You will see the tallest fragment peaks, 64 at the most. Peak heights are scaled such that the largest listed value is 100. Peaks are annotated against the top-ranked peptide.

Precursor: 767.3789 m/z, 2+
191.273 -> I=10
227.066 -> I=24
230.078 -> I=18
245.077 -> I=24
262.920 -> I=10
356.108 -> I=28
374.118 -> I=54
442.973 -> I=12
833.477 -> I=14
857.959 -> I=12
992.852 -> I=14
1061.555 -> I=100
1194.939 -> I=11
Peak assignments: 227.066 -> b2-H2O; 245.077 -> b2; 356.108 -> b3-H2O; 374.118 -> b3; 833.477 -> y8; 1061.555 -> y10
Hits:
1) EDEVPMTATVSLNK	90%
Modifications: none
Theoretical neutral mass: 1532.7392 Da
Matched intensity: 74%
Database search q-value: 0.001
Source protein: Cullin-1 (cul-1, Q17389)
Protein positions: 663-676
Protein's organism: Caenorhabditis elegans
Observed mass: 1532.743 Da
Stretches of unproven order: E1-D2, P5-M6, T7-K14

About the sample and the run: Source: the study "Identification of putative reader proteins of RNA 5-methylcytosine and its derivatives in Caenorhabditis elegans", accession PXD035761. The specimen is from Caenorhabditis elegans. Conditions of this sample: material: whole worm lysate, RNA bait pulldown; time: gravid adult; medium: NGM plates with E. coli HB101. Enzyme used for proteolysis: trypsin. The instrument in this experiment was Q Exactive. Where isotope peaks gave a fragment's charge, it was converted to its singly charged m/z.